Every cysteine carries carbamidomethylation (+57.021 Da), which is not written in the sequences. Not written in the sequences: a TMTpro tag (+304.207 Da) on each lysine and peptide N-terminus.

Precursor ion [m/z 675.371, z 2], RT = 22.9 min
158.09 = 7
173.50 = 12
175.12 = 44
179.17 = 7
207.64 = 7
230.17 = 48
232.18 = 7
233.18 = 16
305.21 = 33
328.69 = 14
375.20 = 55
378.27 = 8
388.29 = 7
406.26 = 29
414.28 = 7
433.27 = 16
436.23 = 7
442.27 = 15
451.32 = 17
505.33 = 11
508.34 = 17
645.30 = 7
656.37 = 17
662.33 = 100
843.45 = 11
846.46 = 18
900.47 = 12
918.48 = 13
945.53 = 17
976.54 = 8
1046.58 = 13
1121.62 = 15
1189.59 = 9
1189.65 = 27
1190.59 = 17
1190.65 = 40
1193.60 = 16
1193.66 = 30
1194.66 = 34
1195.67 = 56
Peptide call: QLTGGVDAER
Est. probability: 0.90
Could also be: -
Formula: C50[13C]7H97N15[15N]2O20
Theoretical neutral mass: 1348.7271 Da
Order taken from the database: L2-D7
What each peak is:
mz,ion
158.09,y1-NH3
175.12,y1
305.21,tag ion
375.20,y3
433.27,b1
1046.58,b8

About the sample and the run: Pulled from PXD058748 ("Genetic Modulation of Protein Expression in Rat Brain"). Taxon: Rattus norvegicus. Conditions of this sample: material: whole brain. Cleaved with trypsin. Peptides were fragmented with HCD and the spectra were recorded on Orbitrap Fusion.